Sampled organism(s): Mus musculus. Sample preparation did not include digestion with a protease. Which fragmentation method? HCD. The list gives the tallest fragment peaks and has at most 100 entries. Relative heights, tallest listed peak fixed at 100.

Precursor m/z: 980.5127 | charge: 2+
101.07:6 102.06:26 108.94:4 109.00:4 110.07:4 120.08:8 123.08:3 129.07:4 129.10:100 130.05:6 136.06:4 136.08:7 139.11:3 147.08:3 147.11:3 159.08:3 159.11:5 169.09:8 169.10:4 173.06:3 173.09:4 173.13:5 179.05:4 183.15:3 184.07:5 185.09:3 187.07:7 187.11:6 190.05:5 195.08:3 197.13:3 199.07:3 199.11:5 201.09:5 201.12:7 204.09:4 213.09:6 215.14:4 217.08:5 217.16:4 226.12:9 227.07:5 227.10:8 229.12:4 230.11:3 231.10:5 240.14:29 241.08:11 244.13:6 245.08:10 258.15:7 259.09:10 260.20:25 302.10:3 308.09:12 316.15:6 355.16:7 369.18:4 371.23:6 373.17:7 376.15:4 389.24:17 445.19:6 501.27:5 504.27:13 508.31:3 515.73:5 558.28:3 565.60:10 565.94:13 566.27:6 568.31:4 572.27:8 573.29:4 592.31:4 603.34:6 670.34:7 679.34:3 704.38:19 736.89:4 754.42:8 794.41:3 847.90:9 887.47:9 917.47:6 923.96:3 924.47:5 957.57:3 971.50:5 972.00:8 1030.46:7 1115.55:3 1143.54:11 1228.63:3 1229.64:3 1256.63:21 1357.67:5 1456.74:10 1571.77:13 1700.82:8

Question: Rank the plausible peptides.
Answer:
1) ADNQTRDTQLITVDEKL: firm, 99%

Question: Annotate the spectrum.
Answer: 101.07 Imm-Q; 102.06 Imm-E; 159.08 a2; 187.07 b2; 260.20 y2; 316.15 TVD internal; 355.16 DEK-H2O internal; 371.23 y3-H2O; 373.17 DEK internal; 389.24 y3; 445.19 TVDE internal; 504.27 y4; 515.73 b9²⁺; 572.27 b10²⁺; 603.34 y5; 670.34 b12-H2O²⁺; 679.34 b12²⁺; 704.38 y6; 887.47 y15²⁺; 971.50 precursor-H2O²⁺; 972.00 precursor-NH3²⁺; 1030.46 b9; 1115.55 a10; 1143.54 b10; 1228.63 a11; 1229.64 a11 13C; 1256.63 b11; 1357.67 b12; 1456.74 b13; 1571.77 b14; 1700.82 b15

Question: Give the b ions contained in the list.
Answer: b2, b9, b10, b11, b12, b13, b14 and b15.

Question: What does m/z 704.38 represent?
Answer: The identity of the m/z 704.38 peak is y6: the last 6 residues (TVDEKL), charge 1+.